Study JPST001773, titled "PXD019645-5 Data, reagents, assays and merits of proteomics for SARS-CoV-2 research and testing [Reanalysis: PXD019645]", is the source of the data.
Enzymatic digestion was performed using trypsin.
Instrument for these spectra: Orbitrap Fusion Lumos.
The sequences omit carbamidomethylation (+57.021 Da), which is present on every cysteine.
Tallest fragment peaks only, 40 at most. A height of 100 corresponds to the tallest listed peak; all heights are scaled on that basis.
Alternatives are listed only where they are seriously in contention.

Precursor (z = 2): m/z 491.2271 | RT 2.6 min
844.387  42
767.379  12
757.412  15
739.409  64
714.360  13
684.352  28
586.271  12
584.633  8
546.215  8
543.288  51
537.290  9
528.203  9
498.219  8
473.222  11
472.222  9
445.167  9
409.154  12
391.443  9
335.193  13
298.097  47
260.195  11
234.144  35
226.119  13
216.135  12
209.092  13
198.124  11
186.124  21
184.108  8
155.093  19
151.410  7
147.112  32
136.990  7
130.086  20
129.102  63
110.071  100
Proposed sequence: HCFTTTSK
Reliability: 0.99
Lower-ranked matches: none found
Modifications: only the fixed ones
Elemental formula: C41H64N12O14S
Precursor mass error: +1.1 ppm
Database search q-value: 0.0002
Neutral mass: 980.440 Da
Residues the ladder does not order: none
What each peak is: 110.071: immonium H | 129.102: y1-H2O+ | 130.086: y1-NH3+ | 147.112: y1+ | 216.135: y2-H2O+ | 234.144: y2+ | 298.097: b2+ | 335.193: y3+ | 409.154: int. CFT | 445.167: b3+ | 528.203: b4-H2O+ | 537.290: y5+ | 546.215: b4+ | 684.352: y6+ | 844.387: y7+